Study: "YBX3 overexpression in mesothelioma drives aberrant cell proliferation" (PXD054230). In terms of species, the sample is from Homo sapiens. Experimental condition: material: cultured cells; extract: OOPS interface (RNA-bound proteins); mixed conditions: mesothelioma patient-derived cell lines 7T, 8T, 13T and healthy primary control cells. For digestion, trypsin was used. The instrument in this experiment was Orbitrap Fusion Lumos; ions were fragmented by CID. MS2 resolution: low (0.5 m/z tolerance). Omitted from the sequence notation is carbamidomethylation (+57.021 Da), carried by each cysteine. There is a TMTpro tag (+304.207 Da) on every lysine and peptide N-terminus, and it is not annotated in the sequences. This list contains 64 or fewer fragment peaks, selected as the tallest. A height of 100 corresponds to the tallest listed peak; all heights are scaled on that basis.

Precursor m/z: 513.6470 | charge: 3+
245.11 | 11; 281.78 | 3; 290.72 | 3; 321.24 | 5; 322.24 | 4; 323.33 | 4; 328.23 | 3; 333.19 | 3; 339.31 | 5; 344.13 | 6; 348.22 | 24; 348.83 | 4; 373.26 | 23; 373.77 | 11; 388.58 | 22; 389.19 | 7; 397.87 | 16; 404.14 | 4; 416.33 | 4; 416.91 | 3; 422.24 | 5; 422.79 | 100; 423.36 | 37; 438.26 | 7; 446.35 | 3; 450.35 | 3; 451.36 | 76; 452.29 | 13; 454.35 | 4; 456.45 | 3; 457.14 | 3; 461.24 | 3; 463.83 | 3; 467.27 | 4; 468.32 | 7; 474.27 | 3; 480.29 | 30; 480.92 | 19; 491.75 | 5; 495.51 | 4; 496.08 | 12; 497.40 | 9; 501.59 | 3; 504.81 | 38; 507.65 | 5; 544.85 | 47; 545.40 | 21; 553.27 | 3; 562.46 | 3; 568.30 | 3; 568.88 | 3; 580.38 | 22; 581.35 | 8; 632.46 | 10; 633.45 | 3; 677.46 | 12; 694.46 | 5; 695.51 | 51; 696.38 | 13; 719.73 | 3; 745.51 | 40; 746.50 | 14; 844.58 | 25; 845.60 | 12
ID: VVEIVDEK
ID confidence: 99%
PTMs: only the fixed ones; Theoretical neutral mass: 1537.9213 Da; Mass error: -1.4 ppm; Explained intensity: 63%; Bonds covered: 5 of 7; From protein: La-related protein 1 (LARP1, Q6PKG0); Protein's organism: Homo sapiens; Measured neutral mass: 1537.919 Da; Stretches of unproven order: V1-E3
Fragment ions:
348.22  y3 2+
373.26  b4 2+
397.87  y4 2+
422.79  b5 2+
451.36  y1
452.29  y1 isotope
454.35  y5 2+
480.29  b6 2+
544.85  b7 2+
580.38  y2
581.35  y2 isotope
632.46  b3
633.45  b3 isotope
677.46  y3-H2O
695.51  y3
696.38  y3 isotope
745.51  b4
746.50  b4 isotope
844.58  b5
845.60  b5 isotope